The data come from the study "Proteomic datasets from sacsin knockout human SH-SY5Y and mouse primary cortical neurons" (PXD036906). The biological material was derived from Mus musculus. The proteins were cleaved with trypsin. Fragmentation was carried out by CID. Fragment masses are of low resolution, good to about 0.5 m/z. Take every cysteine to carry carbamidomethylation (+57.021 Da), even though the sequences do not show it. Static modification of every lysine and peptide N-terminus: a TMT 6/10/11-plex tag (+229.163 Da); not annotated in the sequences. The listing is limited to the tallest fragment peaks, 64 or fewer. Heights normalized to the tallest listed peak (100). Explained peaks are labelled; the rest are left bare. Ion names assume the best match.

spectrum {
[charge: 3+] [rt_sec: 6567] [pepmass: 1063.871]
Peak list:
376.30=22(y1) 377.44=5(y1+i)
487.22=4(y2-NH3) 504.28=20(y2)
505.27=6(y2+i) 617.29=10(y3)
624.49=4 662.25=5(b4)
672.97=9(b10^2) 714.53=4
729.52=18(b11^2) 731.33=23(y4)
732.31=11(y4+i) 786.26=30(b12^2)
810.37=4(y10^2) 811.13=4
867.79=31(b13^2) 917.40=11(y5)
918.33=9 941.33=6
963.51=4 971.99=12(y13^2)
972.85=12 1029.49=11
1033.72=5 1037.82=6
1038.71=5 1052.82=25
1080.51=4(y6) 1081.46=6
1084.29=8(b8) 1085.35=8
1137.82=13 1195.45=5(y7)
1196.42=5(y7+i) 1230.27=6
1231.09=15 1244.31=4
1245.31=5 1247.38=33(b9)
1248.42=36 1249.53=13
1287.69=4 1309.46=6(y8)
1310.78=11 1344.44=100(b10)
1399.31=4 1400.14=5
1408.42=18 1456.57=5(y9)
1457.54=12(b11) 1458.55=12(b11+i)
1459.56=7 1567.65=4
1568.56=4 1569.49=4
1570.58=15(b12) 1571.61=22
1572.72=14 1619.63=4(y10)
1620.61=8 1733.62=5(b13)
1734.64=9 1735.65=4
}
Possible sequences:
1. FDAVSGDYYPIIYFNDYWNLQK, probability 99%
Intensity explained: 58%
Backbone bonds with an ion: 15 of 21
From protein: Putative lipid scramblase CLPTM1 (Clptm1, Q8VBZ3)
Position in protein: 268-289
Taxon: Mus musculus
Residues the ladder does not order: F1-V4, S5-Y8